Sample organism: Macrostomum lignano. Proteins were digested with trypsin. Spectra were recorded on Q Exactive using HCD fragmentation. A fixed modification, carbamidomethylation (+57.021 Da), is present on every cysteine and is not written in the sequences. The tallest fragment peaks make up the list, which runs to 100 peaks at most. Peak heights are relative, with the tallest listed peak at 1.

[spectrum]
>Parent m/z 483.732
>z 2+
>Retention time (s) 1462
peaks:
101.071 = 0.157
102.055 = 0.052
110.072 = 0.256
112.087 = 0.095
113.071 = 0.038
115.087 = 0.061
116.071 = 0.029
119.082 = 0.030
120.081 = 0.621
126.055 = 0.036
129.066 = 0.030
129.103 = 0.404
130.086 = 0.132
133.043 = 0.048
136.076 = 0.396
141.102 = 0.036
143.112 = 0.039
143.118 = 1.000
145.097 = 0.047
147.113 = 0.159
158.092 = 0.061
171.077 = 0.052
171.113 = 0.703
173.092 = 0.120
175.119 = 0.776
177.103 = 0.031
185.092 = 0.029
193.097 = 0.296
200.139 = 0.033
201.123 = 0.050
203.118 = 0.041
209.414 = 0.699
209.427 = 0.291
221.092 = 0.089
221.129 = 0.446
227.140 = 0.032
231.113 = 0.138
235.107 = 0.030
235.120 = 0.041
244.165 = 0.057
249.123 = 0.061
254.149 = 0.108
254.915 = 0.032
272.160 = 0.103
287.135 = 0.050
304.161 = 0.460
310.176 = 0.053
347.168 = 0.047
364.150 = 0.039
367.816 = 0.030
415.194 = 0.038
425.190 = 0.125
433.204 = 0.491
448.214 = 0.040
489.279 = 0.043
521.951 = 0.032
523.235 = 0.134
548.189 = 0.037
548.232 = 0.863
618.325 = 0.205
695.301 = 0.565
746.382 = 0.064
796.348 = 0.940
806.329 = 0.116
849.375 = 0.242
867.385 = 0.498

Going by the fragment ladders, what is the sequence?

For the precursor at m/z 483.732 in charge state 2+, the neutral mass is 965.449 Da.

From the C-terminus, the y series, with water plus one proton (19.018) as its origin:
y1 175.119: +156.101 = R
y2 304.161: +129.042 = E
y3 433.204: +129.043 = E
y4 548.232: +115.028 = D
y5 695.301: +147.069 = F
y6 796.348: +101.047 = T
y7 867.385: +71.037 = A
Beyond the last y ion, up to the whole peptide (MH+): 99.07 = V

b ladder, starting at 1.007 for a proton, read from the N-terminus:
b2 171.113: +170.106 = a gap consistent with A + V, or G + L/I
b3 272.160: +101.047 = T

matched_peptide = VATFDEER; calculated_mass = 965.445 Da.

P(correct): 99%
Peak identities: 102.06 immonium E | 112.09 immonium R-NH3 | 120.08 immonium F | 143.12 a2 | 145.10 internal AT-CO | 158.09 y1-NH3 | 171.11 b2 | 173.09 internal AT | 175.12 y1 | 221.13 internal TF-CO | 231.11 internal TF-H2O | 244.17 a3 | 249.12 internal TF | 254.15 b3-H2O | 272.16 b3 | 287.14 y2-NH3 | 304.16 y2 | 364.15 internal TFD | 415.19 y3-H2O | 425.19 y7-H2O++ | 433.20 y3 | 548.23 y4 | 695.30 y5 | 796.35 y6 | 849.38 y7-H2O | 867.39 y7